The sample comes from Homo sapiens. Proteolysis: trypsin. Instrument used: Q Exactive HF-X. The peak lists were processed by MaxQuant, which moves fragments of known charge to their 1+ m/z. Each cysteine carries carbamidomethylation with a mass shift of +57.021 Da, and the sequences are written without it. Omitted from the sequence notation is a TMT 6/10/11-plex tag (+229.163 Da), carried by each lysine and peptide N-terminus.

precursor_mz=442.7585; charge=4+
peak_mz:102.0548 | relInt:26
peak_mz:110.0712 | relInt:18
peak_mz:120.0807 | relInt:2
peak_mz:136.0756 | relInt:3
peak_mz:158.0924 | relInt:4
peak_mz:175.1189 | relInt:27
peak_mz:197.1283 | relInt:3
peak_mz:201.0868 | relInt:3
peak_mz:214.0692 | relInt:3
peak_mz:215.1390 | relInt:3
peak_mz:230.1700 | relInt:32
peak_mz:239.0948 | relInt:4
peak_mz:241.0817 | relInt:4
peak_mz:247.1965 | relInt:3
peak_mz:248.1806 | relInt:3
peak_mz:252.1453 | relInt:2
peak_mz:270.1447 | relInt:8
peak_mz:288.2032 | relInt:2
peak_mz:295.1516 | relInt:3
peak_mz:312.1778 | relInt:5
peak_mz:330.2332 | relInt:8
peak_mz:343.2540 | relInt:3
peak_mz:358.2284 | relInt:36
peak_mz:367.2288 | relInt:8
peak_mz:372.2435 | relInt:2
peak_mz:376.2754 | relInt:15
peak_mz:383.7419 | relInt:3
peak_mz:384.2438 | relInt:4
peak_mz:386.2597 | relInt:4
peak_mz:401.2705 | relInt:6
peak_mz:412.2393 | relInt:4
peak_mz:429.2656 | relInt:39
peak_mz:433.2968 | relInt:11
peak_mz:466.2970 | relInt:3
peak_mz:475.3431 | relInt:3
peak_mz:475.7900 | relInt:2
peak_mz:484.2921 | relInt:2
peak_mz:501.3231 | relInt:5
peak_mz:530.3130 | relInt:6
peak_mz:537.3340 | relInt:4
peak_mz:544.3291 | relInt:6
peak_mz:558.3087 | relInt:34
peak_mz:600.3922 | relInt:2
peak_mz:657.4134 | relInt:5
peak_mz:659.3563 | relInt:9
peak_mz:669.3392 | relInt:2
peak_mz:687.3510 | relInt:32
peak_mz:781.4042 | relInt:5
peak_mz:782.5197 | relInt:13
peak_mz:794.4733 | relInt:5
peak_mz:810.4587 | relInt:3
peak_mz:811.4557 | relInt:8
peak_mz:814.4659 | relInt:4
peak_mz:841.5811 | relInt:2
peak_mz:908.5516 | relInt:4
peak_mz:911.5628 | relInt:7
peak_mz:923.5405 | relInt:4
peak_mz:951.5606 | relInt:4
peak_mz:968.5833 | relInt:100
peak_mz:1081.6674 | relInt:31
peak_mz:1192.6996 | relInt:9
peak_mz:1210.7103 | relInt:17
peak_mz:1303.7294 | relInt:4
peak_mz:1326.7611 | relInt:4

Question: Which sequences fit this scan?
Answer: QAEEIGEKLHR [99%]

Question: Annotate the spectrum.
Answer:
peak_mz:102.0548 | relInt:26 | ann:immonium E
peak_mz:110.0712 | relInt:18 | ann:immonium H
peak_mz:120.0807 | relInt:2 | ann:?
peak_mz:136.0756 | relInt:3 | ann:?
peak_mz:158.0924 | relInt:4 | ann:y1-NH3
peak_mz:175.1189 | relInt:27 | ann:y1
peak_mz:197.1283 | relInt:3 | ann:?
peak_mz:201.0868 | relInt:3 | ann:int. AE
peak_mz:214.0692 | relInt:3 | ann:?
peak_mz:215.1390 | relInt:3 | ann:?
peak_mz:230.1700 | relInt:32 | ann:cleaved tag
peak_mz:239.0948 | relInt:4 | ann:?
peak_mz:241.0817 | relInt:4 | ann:?
peak_mz:247.1965 | relInt:3 | ann:?
peak_mz:248.1806 | relInt:3 | ann:?
peak_mz:252.1453 | relInt:2 | ann:?
peak_mz:270.1447 | relInt:8 | ann:?
peak_mz:288.2032 | relInt:2 | ann:?
peak_mz:295.1516 | relInt:3 | ann:y2-NH3
peak_mz:312.1778 | relInt:5 | ann:y2
peak_mz:330.2332 | relInt:8 | ann:a1
peak_mz:343.2540 | relInt:3 | ann:?
peak_mz:358.2284 | relInt:36 | ann:b1
peak_mz:367.2288 | relInt:8 | ann:?
peak_mz:372.2435 | relInt:2 | ann:?
peak_mz:376.2754 | relInt:15 | ann:?
peak_mz:383.7419 | relInt:3 | ann:?
peak_mz:384.2438 | relInt:4 | ann:?
peak_mz:386.2597 | relInt:4 | ann:?
peak_mz:401.2705 | relInt:6 | ann:a2
peak_mz:412.2393 | relInt:4 | ann:b2-NH3
peak_mz:429.2656 | relInt:39 | ann:b2
peak_mz:433.2968 | relInt:11 | ann:?
peak_mz:466.2970 | relInt:3 | ann:?
peak_mz:475.3431 | relInt:3 | ann:?
peak_mz:475.7900 | relInt:2 | ann:y6-H2O++
peak_mz:484.2921 | relInt:2 | ann:?
peak_mz:501.3231 | relInt:5 | ann:?
peak_mz:530.3130 | relInt:6 | ann:a3
peak_mz:537.3340 | relInt:4 | ann:?
peak_mz:544.3291 | relInt:6 | ann:int. GEK
peak_mz:558.3087 | relInt:34 | ann:b3
peak_mz:600.3922 | relInt:2 | ann:int. EKL
peak_mz:657.4134 | relInt:5 | ann:int. IGEK
peak_mz:659.3563 | relInt:9 | ann:a4
peak_mz:669.3392 | relInt:2 | ann:b4-H2O
peak_mz:687.3510 | relInt:32 | ann:b4
peak_mz:781.4042 | relInt:5 | ann:?
peak_mz:782.5197 | relInt:13 | ann:y4
peak_mz:794.4733 | relInt:5 | ann:?
peak_mz:810.4587 | relInt:3 | ann:?
peak_mz:811.4557 | relInt:8 | ann:?
peak_mz:814.4659 | relInt:4 | ann:?
peak_mz:841.5811 | relInt:2 | ann:?
peak_mz:908.5516 | relInt:4 | ann:?
peak_mz:911.5628 | relInt:7 | ann:y5
peak_mz:923.5405 | relInt:4 | ann:?
peak_mz:951.5606 | relInt:4 | ann:y6-NH3
peak_mz:968.5833 | relInt:100 | ann:y6
peak_mz:1081.6674 | relInt:31 | ann:y7
peak_mz:1192.6996 | relInt:9 | ann:y8-H2O
peak_mz:1210.7103 | relInt:17 | ann:y8
peak_mz:1303.7294 | relInt:4 | ann:?
peak_mz:1326.7611 | relInt:4 | ann:?